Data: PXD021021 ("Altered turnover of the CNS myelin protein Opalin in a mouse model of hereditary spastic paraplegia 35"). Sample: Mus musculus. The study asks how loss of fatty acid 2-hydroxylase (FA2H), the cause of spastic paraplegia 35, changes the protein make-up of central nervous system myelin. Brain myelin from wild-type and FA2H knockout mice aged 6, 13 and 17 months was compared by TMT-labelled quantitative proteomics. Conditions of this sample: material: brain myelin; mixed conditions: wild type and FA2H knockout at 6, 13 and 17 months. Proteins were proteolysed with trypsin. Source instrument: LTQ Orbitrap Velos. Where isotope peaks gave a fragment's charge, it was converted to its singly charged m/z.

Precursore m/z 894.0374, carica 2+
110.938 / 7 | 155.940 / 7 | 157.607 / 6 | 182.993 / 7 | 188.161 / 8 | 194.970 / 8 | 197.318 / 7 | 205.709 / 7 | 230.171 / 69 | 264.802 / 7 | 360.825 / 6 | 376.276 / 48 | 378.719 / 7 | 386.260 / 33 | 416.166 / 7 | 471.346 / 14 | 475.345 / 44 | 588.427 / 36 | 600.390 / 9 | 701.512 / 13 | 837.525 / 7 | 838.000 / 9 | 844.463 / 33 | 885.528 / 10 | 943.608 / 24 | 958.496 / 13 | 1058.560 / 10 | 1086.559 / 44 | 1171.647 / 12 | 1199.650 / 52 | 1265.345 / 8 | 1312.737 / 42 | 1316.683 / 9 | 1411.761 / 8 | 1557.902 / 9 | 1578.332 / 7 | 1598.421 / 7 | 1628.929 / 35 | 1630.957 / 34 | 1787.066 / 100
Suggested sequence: IK(+229.16)EEDNQLIVK(+229.16)
Confidence in the match: 0.99
Modifications: a TMT 6/10/11-plex tag on K2 and a TMT 6/10/11-plex tag on K11
Formula: C74[13C]8H141N17[15N]2O24
Precursor mass error: -0.2 ppm
Matched intensity: 70%
Bonds covered: 8 of 10
Protein match: CD82 antigen (Cd82, P40237)
Protein positions: 179-189
Protein's organism: Mus musculus
Stretches of unproven order: I1-K2, E4-D5
Fragment matches:
110.938 / 7 = none | 155.940 / 7 = none | 157.607 / 6 = none | 182.993 / 7 = none | 188.161 / 8 = none | 194.970 / 8 = none | 197.318 / 7 = none | 205.709 / 7 = none | 230.171 / 69 = intact tag | 264.802 / 7 = none | 360.825 / 6 = none | 376.276 / 48 = y1 | 378.719 / 7 = none | 386.260 / 33 = none | 416.166 / 7 = none | 471.346 / 14 = b2 | 475.345 / 44 = y2 | 588.427 / 36 = y3 | 600.390 / 9 = b3 | 701.512 / 13 = y4 | 837.525 / 7 = none | 838.000 / 9 = none | 844.463 / 33 = b5 | 885.528 / 10 = p-NH3^2+ | 943.608 / 24 = y6 | 958.496 / 13 = b6 | 1058.560 / 10 = a7 | 1086.559 / 44 = b7 | 1171.647 / 12 = a8 | 1199.650 / 52 = b8 | 1265.345 / 8 = none | 1312.737 / 42 = b9 | 1316.683 / 9 = none | 1411.761 / 8 = none | 1557.902 / 9 = none | 1578.332 / 7 = none | 1598.421 / 7 = none | 1628.929 / 35 = none | 1630.957 / 34 = none | 1787.066 / 100 = p